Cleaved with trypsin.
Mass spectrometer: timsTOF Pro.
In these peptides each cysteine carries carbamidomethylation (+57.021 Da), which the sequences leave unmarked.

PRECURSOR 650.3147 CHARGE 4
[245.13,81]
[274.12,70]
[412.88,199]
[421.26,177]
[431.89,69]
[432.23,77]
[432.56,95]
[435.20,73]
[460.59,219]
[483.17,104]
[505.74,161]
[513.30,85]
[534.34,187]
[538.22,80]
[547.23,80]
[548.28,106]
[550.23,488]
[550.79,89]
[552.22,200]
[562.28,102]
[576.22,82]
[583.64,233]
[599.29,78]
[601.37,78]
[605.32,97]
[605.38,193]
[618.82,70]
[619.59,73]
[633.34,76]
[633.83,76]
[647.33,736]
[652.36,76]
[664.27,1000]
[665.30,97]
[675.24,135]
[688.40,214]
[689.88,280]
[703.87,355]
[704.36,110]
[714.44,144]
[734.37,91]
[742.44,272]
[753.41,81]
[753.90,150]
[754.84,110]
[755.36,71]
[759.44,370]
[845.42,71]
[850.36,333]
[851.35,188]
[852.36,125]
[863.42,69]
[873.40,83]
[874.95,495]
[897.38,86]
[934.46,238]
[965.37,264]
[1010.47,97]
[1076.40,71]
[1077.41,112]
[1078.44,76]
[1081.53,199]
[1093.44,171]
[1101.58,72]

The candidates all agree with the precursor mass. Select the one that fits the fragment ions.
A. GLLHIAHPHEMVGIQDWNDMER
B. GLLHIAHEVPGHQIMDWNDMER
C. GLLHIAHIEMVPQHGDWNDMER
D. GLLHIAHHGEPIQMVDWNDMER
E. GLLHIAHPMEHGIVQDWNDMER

E; GLLHIAHPMEHGIVQDWNDMER. Ion matches (b and y): 17 for A, 12 for B, 12 for C, 12 for D and 20 for E.

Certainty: confident, 99%
Annotation:
412.88,b(11)+++
421.26,b(4)+
431.89,b(12)+++
432.23,b(12)+++ isotope
432.56,b(12)+++ 2nd isotope
435.20,y(3)+
534.34,b(5)+
538.22,y(8)-H2O++
547.23,y(8)++
550.23,y(4)+
583.64,b(16)+++
605.38,b(6)+
618.82,b(11)++
647.33,b(12)++
664.27,y(5)+
665.30,y(16)+++
703.87,b(13)++
714.44,a(7)+
742.44,b(7)+
753.41,b(14)++
850.36,y(6)+
874.95,b(16)++
965.37,y(7)+
1076.40,y(8)-NH3+
1093.44,y(8)+